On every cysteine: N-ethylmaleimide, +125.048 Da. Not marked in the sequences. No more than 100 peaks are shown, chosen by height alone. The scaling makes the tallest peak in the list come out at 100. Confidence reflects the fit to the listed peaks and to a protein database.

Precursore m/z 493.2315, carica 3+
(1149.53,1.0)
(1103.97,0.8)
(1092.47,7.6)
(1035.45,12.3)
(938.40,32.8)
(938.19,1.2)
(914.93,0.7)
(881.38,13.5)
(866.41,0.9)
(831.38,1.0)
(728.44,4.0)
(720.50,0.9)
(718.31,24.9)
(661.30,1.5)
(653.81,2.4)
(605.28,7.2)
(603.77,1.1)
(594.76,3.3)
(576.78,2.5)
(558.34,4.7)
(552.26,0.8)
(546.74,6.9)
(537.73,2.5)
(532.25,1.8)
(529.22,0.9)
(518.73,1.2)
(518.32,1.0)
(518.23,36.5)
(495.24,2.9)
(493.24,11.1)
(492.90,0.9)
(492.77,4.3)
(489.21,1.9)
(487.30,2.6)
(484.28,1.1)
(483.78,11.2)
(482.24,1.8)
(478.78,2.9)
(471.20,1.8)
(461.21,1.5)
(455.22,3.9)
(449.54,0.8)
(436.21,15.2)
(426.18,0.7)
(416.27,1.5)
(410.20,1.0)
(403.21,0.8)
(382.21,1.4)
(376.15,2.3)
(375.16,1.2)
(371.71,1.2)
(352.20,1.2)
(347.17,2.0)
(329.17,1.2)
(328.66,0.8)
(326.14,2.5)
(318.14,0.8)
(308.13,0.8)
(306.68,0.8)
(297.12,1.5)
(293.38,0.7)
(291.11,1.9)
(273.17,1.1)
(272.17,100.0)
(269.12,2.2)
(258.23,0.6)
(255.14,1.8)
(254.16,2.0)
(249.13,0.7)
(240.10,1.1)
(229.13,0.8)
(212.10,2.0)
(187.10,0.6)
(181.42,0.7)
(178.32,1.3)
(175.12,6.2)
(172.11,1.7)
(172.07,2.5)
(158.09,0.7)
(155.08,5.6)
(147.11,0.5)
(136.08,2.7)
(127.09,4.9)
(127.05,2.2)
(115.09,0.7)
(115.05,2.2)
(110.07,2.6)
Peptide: GGGPGYGERPYDPR (near certain)
PTMs: none
Chemical formula: C64H92N20O21
From protein: BY PROTMAP: gi|472582411|gb|EMS20097.1| transformer-SR ribonucleoprotein [Rhodosporidium toruloides NP11] gi|647402461|emb|CDR48717.1| RHTO0S19e03136g1_1 [Rhodosporidium toruloides] (FGENESH: predicted gene_13.265, A0A0K3CLN8)
Protein positions: 161-174
Precursor neutral mass: 1476.673 Da
Cleavage: one end was not made by the enzyme
Assigned peaks:
b2 115.05
imm Y 136.08
y1-NH3 158.09
b3 172.07
y1 175.12
int(GGP) 212.10
y2-H2O 254.16
y2-NH3 255.14
b4 269.12
y2 272.17
y2 13C 273.17
b5-H2O 308.13
int(PGY) 318.14
b5 326.14
int(PYD) 376.15
y11+++ 436.21
y12+++ 455.22
a6 461.21
b6-H2O 471.20
b6 489.21
y8++ 495.24
y4-H2O 532.25
b11-NH3++ 537.73
y9++ 576.78
b12-H2O++ 594.76
b12++ 603.77
y10++ 605.28
y11++ 653.81
b9 831.38

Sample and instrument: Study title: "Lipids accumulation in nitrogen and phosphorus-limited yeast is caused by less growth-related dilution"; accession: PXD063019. The study covers Yarrowia lipolytica and Rhodotorula toruloides. The sample: strain: IFO0880; material: cells; method: label-free data-dependent acquisition, Orbitrap Fusion Lumos. Protease used: trypsin. Fragmented using HCD.